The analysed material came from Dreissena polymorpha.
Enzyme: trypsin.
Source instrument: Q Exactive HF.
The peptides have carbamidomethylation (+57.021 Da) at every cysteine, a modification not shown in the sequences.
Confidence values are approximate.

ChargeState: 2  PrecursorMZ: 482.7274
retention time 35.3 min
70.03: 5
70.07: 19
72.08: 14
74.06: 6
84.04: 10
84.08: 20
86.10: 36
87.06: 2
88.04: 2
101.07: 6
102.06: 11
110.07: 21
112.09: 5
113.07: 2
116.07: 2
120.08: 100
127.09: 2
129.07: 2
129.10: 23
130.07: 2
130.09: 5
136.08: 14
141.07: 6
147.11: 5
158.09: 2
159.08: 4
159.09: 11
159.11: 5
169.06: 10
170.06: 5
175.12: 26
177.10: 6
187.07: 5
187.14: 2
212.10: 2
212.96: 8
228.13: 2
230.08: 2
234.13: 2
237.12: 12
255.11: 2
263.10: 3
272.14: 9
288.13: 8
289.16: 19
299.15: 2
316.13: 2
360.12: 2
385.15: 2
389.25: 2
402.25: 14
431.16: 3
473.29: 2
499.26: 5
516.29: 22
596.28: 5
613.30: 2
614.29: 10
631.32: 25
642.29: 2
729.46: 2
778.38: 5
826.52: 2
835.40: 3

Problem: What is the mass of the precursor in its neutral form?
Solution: Evaluating 2 × (m/z − 1.00728) gives 963.440 Da.

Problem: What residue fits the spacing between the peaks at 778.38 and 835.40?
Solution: The peaks are 57.02 apart, matching glycine (G) with residue mass 57.02.

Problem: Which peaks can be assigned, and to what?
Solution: 84.04 = E-H2O immonium; 86.10 = L/I immonium; 87.06 = N immonium; 88.04 = D immonium; 102.06 = a1; 112.09 = R-NH3 immonium; 120.08 = F immonium; 158.09 = y1-NH3; 159.08 = a2; 169.06 = b2-H2O; 175.12 = y1; 187.07 = b2; 228.13 = internal NL; 230.08 = internal DN; 263.10 = internal FD; 272.14 = y2-NH3; 289.16 = y2; 316.13 = b3-H2O; 402.25 = y3; 431.16 = b4-H2O; 499.26 = y4-NH3; 516.29 = y4; 613.30 = y5-H2O; 614.29 = y5-NH3; 631.32 = y5; 778.38 = y6; 835.40 = y7

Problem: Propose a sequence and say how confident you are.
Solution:
- EGFDNLNR	99%